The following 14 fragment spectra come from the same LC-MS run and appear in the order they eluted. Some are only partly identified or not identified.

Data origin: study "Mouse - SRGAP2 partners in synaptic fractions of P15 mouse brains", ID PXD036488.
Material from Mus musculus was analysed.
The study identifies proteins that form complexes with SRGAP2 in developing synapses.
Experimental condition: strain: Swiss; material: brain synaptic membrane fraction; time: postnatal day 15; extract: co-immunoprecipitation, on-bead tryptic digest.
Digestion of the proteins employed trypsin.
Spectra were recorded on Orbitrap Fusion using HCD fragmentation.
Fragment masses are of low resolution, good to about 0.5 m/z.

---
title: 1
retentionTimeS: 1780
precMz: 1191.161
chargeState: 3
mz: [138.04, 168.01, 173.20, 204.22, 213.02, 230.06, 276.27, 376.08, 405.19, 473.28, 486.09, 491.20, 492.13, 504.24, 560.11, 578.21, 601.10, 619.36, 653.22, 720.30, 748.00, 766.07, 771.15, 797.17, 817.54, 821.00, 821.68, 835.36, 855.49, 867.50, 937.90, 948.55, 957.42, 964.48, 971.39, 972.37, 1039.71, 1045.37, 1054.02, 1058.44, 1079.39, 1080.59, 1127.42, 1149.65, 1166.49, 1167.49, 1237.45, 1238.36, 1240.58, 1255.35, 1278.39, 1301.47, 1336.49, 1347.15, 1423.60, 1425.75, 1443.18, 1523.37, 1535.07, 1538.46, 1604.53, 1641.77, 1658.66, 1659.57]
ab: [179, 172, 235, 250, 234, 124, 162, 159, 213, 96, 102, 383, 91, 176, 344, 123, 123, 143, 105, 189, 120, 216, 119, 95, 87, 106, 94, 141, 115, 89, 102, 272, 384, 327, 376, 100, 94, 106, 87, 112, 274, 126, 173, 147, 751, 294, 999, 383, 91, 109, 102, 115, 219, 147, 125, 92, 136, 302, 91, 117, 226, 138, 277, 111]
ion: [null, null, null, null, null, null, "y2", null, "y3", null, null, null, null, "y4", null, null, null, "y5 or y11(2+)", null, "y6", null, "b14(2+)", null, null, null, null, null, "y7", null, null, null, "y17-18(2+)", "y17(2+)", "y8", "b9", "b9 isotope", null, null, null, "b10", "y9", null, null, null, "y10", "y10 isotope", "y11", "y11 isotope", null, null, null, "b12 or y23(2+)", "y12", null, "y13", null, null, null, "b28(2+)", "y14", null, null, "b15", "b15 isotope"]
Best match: TVSTQHSTESQDNDQPDYDSVASDEDTDVETR
Chance of being right: 99%
Modified residues: none; Theoretical neutral mass: 3570.4626 Da; Bond coverage: 16 of 31

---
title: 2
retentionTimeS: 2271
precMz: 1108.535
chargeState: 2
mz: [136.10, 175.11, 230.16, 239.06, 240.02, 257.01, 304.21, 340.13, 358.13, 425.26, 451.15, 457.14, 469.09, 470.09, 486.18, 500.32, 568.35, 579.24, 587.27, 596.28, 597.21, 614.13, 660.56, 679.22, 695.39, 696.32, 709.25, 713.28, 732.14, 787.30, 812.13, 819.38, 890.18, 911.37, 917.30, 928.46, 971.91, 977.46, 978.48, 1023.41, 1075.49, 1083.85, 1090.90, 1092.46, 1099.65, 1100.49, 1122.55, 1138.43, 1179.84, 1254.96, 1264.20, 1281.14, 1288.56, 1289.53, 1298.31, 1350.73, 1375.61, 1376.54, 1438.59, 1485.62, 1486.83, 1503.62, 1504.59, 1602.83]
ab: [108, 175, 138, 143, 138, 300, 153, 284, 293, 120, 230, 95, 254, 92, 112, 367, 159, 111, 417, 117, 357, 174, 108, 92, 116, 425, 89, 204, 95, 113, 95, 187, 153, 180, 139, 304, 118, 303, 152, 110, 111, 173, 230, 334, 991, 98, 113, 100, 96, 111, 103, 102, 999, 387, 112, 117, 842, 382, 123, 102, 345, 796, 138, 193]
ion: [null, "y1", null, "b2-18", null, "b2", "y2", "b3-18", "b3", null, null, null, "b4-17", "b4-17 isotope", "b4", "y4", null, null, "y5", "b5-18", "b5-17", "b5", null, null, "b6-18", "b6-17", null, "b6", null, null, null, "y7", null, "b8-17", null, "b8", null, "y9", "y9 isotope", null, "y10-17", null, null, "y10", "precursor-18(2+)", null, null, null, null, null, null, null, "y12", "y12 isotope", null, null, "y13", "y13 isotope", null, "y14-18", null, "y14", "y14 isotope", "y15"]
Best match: QQTQQVQSPVDSATMSPVER
Chance of being right: 99%
Modified residues: none; Theoretical neutral mass: 2215.0539 Da; Bond coverage: 14 of 19

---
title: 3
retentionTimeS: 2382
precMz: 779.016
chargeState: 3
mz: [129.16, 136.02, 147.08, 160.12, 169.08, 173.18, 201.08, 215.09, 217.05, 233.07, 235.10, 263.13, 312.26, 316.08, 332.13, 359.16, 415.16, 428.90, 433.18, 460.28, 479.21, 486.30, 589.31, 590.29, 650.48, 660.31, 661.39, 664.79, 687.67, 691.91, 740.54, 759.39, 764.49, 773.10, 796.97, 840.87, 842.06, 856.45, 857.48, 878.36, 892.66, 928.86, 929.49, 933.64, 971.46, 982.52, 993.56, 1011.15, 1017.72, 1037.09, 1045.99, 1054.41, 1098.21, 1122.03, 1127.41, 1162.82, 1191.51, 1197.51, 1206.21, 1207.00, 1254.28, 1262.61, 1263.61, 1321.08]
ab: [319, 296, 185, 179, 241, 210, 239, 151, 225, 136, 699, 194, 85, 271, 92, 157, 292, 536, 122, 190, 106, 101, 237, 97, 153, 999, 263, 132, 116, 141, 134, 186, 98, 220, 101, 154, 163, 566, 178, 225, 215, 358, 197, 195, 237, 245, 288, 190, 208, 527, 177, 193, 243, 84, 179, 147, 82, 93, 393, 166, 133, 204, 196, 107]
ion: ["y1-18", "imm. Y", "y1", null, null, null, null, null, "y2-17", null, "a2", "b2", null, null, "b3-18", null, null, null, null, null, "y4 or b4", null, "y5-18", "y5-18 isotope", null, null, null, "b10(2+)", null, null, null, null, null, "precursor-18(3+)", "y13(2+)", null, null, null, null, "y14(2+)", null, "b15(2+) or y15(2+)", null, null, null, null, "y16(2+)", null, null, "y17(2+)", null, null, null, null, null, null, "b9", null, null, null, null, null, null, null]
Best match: DFSETYERYHAESLQNMSK
Chance of being right: 99%
Modified residues: none; Theoretical neutral mass: 2334.0223 Da; Bond coverage: 7 of 18

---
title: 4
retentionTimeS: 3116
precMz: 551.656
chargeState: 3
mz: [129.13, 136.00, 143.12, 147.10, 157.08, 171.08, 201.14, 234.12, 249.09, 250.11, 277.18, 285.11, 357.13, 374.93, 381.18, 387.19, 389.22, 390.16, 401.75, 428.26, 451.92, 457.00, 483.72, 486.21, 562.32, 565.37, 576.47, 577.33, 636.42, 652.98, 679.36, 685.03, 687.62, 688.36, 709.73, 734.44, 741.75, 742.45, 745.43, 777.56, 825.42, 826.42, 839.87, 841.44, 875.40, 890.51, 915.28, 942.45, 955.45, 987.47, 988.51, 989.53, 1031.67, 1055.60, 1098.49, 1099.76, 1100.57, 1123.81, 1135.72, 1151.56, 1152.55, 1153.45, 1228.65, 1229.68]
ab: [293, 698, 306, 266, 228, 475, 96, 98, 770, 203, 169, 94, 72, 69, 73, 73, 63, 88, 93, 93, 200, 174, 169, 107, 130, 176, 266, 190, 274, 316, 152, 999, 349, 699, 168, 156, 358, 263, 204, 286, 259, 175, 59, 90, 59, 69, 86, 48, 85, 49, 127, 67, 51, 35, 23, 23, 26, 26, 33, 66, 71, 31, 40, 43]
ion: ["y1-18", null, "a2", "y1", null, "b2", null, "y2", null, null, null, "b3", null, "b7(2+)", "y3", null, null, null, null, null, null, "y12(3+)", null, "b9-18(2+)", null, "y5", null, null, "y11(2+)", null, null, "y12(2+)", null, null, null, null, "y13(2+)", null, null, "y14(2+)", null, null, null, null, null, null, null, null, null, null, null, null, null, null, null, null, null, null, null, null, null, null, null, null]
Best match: VANPPRLLQVIAM(ox)SK
Chance of being right: 98%
Modified residues: oxidation on M13; Theoretical neutral mass: 1651.9443 Da; Bond coverage: 9 of 14

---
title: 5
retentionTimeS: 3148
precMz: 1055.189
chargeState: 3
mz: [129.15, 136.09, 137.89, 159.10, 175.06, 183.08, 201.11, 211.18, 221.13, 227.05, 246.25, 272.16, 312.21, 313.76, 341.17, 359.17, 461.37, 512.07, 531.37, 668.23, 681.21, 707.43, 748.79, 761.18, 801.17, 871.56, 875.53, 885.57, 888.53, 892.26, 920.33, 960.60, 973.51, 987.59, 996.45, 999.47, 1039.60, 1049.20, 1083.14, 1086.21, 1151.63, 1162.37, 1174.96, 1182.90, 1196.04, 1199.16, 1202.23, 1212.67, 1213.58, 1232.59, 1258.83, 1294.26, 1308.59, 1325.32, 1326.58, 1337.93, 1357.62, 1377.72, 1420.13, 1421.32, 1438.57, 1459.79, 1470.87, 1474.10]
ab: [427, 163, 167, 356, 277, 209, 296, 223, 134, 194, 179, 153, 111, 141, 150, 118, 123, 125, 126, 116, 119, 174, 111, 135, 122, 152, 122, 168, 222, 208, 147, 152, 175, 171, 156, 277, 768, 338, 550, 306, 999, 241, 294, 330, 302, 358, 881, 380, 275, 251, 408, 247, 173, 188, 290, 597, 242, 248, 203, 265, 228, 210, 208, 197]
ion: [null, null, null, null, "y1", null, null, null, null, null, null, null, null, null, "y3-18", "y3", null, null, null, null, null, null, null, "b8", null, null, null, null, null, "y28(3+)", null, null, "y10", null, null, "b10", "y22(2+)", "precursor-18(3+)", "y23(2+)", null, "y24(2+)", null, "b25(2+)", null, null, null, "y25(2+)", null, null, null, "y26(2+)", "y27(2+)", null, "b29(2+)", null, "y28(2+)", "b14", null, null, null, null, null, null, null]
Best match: MAMGVSALTHSPSSSSISSVSSVASSVGGRPSR
Chance of being right: 90%
Modified residues: none; Theoretical neutral mass: 3162.5398 Da; Bond coverage: 13 of 32

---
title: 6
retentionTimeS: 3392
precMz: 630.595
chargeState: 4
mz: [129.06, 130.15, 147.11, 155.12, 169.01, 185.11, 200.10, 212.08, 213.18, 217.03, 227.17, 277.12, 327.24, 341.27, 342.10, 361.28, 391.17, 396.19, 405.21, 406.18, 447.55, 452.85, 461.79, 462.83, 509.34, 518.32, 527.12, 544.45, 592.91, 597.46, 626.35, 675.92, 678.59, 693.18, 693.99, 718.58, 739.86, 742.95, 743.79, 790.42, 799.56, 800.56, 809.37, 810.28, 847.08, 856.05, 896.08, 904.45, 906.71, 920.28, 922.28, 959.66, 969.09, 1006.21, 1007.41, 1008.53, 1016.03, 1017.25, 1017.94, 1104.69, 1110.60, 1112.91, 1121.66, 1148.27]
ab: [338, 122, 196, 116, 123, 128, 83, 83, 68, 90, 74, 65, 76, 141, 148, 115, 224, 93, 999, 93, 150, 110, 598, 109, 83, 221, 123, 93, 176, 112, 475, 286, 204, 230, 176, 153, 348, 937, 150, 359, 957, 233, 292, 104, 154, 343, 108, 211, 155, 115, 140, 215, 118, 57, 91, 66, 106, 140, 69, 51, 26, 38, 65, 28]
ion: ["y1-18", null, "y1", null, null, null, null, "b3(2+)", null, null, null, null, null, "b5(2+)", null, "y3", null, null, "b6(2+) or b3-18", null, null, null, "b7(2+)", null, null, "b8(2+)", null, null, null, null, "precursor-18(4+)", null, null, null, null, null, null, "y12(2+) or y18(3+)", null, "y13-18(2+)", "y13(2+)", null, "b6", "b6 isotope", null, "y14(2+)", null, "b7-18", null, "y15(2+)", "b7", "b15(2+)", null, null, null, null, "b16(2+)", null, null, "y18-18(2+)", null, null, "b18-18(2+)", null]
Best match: HREEEQLLVQRELQELQTIK
Chance of being right: 99%
Modified residues: none; Theoretical neutral mass: 2518.3503 Da; Bond coverage: 9 of 19

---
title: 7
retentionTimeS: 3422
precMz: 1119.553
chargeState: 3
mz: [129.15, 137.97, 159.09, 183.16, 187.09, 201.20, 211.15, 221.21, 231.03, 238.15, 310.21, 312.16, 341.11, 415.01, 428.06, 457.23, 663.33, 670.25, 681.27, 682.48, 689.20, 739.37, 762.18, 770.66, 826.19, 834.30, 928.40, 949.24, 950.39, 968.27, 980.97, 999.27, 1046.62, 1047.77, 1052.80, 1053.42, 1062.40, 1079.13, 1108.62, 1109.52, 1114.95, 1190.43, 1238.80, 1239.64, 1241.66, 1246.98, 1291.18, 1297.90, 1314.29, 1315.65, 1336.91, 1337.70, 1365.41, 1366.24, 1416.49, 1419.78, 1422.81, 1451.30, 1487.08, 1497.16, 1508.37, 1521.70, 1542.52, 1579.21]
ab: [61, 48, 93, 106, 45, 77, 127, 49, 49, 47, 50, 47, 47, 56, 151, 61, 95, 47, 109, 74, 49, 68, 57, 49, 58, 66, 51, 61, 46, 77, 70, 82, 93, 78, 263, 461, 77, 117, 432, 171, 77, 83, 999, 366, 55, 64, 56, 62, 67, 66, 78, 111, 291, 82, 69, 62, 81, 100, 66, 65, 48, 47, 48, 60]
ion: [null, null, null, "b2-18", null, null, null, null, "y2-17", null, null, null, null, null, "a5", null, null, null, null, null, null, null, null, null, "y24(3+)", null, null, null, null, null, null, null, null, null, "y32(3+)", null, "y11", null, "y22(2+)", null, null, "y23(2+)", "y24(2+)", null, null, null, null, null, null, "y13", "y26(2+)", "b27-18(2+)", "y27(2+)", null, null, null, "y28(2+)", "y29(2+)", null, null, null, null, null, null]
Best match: AEPSAGDGPVPYPQSSGSLIMPRPNSVAATSSTK
Chance of being right: 90%
Modified residues: none; Theoretical neutral mass: 3355.6354 Da; Bond coverage: 10 of 33

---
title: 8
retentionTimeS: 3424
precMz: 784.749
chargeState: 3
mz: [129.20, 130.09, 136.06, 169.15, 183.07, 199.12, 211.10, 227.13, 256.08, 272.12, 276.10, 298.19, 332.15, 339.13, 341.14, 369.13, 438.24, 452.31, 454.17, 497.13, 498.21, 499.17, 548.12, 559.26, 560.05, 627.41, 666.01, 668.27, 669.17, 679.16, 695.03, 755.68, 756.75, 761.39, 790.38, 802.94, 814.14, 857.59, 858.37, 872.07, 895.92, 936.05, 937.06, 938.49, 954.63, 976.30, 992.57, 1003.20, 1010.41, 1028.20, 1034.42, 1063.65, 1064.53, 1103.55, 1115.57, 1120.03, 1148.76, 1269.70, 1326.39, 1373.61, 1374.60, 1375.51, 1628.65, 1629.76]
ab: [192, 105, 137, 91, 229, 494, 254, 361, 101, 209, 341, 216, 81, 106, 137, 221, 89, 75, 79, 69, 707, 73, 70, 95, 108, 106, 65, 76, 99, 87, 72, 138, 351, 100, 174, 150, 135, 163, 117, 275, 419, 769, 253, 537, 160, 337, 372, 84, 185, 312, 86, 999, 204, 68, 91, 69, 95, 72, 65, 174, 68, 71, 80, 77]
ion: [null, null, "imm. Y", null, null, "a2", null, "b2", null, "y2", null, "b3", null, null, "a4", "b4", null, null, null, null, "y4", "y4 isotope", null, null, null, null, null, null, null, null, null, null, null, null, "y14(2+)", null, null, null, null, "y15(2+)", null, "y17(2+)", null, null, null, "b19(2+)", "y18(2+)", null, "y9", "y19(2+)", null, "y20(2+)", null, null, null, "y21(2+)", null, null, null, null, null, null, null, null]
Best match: LIAALGAYTAQRLPGENDPEPR
Chance of being right: 99%
Modified residues: none; Theoretical neutral mass: 2351.2234 Da; Bond coverage: 11 of 21

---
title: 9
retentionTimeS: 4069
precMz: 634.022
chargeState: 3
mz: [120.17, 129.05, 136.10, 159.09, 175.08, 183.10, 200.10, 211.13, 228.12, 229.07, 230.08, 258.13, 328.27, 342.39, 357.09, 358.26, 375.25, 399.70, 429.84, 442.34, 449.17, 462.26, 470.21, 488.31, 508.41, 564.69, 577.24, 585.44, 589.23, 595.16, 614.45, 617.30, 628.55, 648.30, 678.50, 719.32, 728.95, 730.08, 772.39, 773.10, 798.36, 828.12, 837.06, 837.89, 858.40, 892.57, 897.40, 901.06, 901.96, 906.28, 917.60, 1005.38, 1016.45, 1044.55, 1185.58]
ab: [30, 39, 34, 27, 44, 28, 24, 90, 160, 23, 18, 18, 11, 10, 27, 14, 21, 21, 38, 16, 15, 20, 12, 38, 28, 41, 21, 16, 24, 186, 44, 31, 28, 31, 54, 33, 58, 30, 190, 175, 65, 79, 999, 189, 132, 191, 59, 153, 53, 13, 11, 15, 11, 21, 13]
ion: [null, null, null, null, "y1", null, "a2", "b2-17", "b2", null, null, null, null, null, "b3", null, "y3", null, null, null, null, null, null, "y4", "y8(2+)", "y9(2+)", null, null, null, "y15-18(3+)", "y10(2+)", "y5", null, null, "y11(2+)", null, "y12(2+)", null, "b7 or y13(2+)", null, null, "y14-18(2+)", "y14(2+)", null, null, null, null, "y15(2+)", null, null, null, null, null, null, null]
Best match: VQESTQVLRELEISLR
Chance of being right: 99%
Modified residues: none; Theoretical neutral mass: 1899.0425 Da; Bond coverage: 12 of 15

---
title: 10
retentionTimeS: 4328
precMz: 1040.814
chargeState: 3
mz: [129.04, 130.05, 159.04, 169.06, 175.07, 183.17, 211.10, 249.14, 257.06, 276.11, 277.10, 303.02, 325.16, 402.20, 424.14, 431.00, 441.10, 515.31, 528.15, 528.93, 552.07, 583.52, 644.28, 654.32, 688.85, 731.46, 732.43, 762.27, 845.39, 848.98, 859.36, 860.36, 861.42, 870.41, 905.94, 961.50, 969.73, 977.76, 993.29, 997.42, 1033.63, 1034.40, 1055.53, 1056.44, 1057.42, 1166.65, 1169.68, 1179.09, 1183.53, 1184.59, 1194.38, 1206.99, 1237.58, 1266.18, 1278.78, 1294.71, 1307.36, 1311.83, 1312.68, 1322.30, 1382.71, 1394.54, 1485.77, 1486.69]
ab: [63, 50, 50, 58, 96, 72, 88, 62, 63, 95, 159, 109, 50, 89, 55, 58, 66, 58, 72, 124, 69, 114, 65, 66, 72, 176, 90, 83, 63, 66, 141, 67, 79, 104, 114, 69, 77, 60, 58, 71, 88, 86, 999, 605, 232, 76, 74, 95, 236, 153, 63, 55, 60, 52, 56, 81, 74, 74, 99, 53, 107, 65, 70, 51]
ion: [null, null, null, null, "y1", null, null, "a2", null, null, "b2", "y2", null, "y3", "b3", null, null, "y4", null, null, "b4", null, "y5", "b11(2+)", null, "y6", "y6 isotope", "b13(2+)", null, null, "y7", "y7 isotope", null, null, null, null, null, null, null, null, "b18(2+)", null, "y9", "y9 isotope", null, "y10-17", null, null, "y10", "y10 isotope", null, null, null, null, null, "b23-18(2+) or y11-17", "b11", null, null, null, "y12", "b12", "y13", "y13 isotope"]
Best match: FEFQPHMGDM(ox)ASQLCAQQPVQSELVQR
Chance of being right: 50%
Other candidates: FEFQPHM(ox)GDMASQLCAQQPVQSELVQR (50%)
Positional isomers that this scan does not fully resolve.

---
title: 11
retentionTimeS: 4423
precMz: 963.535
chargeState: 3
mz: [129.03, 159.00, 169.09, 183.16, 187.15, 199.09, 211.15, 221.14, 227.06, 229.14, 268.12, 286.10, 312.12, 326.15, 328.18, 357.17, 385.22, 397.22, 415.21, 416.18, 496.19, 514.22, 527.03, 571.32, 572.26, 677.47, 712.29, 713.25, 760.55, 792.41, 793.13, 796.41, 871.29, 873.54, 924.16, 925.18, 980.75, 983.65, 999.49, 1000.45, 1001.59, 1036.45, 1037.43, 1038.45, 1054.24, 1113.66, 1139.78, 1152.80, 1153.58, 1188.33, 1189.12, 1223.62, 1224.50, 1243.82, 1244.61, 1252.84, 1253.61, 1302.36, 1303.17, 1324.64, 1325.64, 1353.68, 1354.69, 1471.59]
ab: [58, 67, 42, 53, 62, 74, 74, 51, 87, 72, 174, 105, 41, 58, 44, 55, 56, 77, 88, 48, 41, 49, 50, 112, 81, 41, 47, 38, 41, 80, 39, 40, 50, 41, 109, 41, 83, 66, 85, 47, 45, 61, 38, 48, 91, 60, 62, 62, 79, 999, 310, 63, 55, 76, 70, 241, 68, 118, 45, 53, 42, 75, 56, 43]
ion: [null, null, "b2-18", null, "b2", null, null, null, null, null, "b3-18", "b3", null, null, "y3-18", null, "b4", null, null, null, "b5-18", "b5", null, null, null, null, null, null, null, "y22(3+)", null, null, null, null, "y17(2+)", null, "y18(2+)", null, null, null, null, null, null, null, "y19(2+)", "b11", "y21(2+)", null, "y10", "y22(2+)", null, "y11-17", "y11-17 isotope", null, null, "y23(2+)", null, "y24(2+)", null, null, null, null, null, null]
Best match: VSVVEPGNFIAATSLYSPERIQAIAKK
Chance of being right: 90%
Modified residues: none; Theoretical neutral mass: 2887.5807 Da; Bond coverage: 10 of 26

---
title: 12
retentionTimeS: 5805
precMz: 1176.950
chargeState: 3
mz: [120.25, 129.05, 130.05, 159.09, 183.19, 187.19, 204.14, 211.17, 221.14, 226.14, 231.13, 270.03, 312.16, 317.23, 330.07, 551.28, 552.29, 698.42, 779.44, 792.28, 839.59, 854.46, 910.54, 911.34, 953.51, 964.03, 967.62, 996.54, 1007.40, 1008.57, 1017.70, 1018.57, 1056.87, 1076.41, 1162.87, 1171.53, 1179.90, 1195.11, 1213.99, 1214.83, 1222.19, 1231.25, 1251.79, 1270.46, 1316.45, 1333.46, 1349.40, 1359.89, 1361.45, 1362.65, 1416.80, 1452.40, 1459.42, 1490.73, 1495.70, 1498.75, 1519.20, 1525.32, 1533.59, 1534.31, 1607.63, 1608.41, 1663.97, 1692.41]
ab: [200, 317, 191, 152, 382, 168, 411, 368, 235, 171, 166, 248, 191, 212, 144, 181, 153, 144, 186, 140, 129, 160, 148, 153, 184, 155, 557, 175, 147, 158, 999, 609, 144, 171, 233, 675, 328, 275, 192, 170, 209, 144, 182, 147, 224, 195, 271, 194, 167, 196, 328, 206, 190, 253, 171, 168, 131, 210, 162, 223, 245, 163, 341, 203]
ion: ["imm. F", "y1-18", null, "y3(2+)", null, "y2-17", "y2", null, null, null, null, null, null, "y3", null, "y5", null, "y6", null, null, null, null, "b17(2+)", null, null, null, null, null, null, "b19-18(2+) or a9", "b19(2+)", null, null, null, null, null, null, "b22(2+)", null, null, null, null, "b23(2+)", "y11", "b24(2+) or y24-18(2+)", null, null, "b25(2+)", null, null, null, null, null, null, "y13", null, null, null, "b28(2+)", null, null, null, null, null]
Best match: (ac)-SSGQQPPRRVTNVGSLLLTPQENESLFSFLGK
Chance of being right: 90%
Modified residues: acetylation on the N-terminus; Theoretical neutral mass: 3527.8372 Da; Bond coverage: 11 of 31

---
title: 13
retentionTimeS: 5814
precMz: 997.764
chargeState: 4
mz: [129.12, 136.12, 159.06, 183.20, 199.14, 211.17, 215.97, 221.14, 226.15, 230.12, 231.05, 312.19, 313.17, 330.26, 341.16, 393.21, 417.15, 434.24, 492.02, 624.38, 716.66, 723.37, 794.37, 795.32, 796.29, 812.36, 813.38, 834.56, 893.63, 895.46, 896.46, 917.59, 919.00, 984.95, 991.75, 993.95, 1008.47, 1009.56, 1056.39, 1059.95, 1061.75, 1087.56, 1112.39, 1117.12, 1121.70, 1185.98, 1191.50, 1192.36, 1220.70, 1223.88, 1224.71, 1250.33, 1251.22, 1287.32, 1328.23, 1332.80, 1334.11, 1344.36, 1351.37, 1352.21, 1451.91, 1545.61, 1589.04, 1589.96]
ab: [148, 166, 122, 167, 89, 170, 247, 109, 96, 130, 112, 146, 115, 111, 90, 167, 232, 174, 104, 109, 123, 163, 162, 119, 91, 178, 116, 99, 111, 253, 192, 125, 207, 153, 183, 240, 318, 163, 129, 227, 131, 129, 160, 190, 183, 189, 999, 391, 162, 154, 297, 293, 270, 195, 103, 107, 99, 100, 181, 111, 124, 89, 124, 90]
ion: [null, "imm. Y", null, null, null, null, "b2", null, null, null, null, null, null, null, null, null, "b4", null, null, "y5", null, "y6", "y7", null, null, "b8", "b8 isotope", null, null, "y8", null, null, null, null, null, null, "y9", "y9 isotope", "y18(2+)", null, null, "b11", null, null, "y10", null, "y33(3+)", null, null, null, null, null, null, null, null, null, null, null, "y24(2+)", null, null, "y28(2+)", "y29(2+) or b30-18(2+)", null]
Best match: SQNSPQAVSTSSLESSSSIEQEKYLQALLTAVIVHQK
Chance of being right: 90%
Modified residues: none; Theoretical neutral mass: 3987.0437 Da; Bond coverage: 13 of 36

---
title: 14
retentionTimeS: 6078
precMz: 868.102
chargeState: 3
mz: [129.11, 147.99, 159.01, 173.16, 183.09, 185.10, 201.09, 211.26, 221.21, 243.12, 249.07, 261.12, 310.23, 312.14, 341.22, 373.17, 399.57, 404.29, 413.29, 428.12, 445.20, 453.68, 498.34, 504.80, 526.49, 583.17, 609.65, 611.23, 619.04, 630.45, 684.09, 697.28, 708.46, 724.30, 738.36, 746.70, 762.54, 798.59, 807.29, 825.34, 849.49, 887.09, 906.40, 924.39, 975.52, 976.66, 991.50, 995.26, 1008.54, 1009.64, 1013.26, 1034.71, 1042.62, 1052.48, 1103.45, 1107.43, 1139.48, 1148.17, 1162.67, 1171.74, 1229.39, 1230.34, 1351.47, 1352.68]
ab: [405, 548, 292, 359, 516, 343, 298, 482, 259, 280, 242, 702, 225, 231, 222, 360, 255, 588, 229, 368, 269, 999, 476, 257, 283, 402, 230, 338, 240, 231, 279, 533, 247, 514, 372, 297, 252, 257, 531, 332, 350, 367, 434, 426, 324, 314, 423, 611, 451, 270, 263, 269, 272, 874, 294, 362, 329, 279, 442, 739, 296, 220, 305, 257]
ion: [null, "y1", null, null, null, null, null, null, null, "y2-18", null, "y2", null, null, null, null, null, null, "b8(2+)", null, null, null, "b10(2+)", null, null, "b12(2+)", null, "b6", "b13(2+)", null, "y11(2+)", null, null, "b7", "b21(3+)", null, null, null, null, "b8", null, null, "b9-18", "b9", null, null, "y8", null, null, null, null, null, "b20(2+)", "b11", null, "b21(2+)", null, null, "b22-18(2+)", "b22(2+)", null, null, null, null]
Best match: HSEASVLTVAGLADLFTKENEELE
Chance of being right: 99%
Modified residues: none; Theoretical neutral mass: 2601.2810 Da; Bond coverage: 13 of 23